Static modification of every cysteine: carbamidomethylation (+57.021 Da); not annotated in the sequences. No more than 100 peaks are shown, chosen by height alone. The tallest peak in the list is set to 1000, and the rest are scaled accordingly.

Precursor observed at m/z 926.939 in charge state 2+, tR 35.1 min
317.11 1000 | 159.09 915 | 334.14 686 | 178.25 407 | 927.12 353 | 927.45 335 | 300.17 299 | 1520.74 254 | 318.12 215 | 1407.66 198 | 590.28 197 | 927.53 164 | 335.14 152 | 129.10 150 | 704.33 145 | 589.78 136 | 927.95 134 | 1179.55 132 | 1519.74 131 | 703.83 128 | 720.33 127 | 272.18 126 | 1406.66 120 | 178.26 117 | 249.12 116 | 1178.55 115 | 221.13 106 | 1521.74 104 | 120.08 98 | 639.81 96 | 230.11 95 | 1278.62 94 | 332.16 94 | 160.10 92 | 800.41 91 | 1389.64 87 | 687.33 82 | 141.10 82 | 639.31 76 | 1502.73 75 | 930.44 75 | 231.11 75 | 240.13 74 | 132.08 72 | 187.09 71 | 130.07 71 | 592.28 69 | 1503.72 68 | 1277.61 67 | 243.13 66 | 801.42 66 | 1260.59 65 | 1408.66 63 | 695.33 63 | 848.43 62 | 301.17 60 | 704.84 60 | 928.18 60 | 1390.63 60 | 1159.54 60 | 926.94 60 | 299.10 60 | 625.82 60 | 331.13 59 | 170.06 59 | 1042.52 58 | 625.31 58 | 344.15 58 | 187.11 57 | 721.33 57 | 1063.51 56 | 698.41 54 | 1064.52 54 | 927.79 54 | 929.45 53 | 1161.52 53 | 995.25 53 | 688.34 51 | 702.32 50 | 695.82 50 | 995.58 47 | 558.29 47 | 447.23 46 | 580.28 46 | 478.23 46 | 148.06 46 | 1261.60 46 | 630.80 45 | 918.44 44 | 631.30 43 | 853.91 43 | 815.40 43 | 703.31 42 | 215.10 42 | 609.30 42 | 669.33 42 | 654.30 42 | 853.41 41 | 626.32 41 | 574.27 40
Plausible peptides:
#1 FTTQNQKSQDVELWE	secure, 99%
Molecular formula: C81H121N21O29 | Explained intensity: 56% | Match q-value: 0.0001 | Precursor neutral mass: 1851.863 Da | Residues whose order the peaks leave open: F1-T2, T3-Q4, S8-Q9
Identified fragments:
159.09	imm(W)
334.14	y2
300.17	int. LW
1407.66	b12 13C
590.28	b10^2 13C
335.14	y2 13C
704.33	b12^2 13C
589.78	b10^2
1179.55	b10 13C
1519.74	b13
703.83	b12^2
720.33	b6
272.18	int. LW-CO
1406.66	b12
249.12	b2
1178.55	b10
221.13	a2
120.08	imm(F)
639.81	b11^2 13C
230.11	int. TQ
1278.62	b11 13C
332.16	b3-H2O
160.10	imm(W) 13C
1389.64	b12-NH3
639.31	b11^2
1502.73	b13-NH3
231.11	b2-H2O
592.28	b5
1503.72	b13-NH3 13C
1277.61	b11
243.13	int. EL
1260.59	b11-NH3
1408.66	b12 13C2
695.33	b12-NH3^2
848.43	b7
301.17	int. LW 13C
704.84	b12^2 13C2
1390.63	b12-NH3 13C
926.94	precursor^2
331.13	int. SQD
344.15	int. DVE
187.11	int. DV-CO
721.33	b6 13C
1063.51	b9
1064.52	b9 13C
1161.52	b10-NH3
702.32	b6-H2O
695.82	b12-NH3^2 13C
447.23	y3
478.23	b4
148.06	y1
1261.60	b11-NH3 13C
630.80	b11-NH3^2
631.30	b11-NH3^2 13C
853.91	b14^2 13C
703.31	b6-NH3
215.10	int. DV
853.41	b14^2
574.27	b5-H2O

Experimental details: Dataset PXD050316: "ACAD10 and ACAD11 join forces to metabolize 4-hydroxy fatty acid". Sample from Homo sapiens. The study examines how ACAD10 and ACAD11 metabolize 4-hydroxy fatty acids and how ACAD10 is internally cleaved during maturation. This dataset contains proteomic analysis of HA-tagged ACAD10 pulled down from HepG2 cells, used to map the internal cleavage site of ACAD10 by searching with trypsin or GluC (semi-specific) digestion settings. HA/SBP-tagged ACAD10 affinity-purified from HepG2 lysate with anti-HA or streptavidin beads; S-Trap digestion with trypsin/LysC; nano-LC reversed-phase C18 gradient; Orbitrap Fusion Lumos DDA with HCD, Orbitrap MS1/MS2; Proteome Discoverer Sequest search. Conditions of this sample: material: cell lysate affinity pull-down; extract: anti-HA pull-down. Protease used: Glu-C. Spectra from Orbitrap Fusion Lumos, fragmentation method HCD.